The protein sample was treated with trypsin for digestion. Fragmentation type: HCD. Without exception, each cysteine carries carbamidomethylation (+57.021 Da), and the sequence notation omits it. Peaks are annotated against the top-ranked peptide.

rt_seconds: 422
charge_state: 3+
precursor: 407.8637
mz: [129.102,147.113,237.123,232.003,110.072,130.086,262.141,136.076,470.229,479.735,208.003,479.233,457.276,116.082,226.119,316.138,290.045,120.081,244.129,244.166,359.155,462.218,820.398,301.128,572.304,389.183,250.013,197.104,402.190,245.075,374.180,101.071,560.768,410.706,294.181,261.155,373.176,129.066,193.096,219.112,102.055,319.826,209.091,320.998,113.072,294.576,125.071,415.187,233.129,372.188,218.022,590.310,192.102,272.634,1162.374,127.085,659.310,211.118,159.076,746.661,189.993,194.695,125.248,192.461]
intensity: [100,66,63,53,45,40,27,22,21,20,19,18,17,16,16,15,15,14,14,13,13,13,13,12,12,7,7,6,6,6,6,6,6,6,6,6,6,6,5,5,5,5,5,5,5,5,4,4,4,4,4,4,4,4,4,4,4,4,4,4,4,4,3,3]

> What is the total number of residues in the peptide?
The peptide has 10 residues.

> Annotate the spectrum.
{"102.055": "imm E", "110.072": "imm H", "129.102": "y_1-H2O", "130.086": "y_1-NH3", "136.076": "imm Y", "147.113": "y_1", "237.123": "a_2", "244.129": "y_2-H2O", "245.075": "internal-ED", "262.141": "y_2", "301.128": "internal-YH", "319.826": "y_8^3+", "373.176": "y_3-H2O", "374.180": "a_3", "402.190": "prec-NH3^3+", "410.706": "y_7^2+", "462.218": "y_4", "470.229": "y_8-H2O^2+", "479.233": "y_8^2+", "479.735": "y_8^2+ M+1", "560.768": "y_9^2+", "572.304": "y_5-H2O", "590.310": "y_5", "820.398": "y_7"}

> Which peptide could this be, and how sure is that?
TYHTEKAEDK (prob. 99%)